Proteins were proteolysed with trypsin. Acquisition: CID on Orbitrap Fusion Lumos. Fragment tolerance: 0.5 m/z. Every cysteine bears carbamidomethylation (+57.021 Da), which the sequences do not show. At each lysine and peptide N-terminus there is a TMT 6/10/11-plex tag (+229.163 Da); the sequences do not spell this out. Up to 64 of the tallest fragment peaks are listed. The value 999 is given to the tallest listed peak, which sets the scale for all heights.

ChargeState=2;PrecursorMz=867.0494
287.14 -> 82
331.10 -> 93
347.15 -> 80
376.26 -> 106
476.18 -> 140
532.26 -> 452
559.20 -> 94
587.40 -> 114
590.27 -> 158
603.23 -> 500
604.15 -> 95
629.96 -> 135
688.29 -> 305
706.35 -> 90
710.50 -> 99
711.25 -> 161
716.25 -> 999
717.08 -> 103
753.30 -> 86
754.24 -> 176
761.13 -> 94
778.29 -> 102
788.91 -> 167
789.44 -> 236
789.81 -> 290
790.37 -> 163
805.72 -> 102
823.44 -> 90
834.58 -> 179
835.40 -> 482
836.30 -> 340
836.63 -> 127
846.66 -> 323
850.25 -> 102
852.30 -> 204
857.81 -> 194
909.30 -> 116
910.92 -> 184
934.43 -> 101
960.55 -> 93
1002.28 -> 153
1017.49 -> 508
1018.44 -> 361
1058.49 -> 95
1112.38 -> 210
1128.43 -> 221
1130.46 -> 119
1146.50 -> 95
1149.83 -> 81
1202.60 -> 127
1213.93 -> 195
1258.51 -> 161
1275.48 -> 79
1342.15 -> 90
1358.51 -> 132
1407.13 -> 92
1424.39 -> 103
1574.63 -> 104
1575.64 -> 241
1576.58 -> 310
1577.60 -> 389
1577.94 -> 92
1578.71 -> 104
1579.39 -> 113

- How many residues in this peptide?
  The peptide has 10 residues.

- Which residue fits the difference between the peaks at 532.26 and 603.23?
  The residue matching the gap of 70.97 is alanine (A), residue mass 71.04.

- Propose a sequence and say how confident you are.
  KEFPGLAGVK - firm

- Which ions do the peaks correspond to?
  376.26 (y1); 532.26 (y3); 603.23 (y4); 1017.49 (y8); 1146.50 (y9); 587.40 (b1); 960.55 (b4); 1130.46 (b6); 1258.51 (b8); 629.96 (b8^2); 559.20 (a1); 688.29 (a2); 835.40 (a3); 716.25 (y5 or b2); 857.81 (p-18^2); 604.15 (y4 M+1); 1018.44 (y8 M+1)

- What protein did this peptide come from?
  Thioredoxin domain-containing protein 5 (TXNDC5, Q8NBS9, Homo sapiens), residues 366 to 375.

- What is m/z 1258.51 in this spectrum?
  m/z 1258.51 is assigned as b8, that is, the first 8 residues (KEFPGLAG), charge 1+.

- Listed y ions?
  y1, y3, y4, y8 and y9.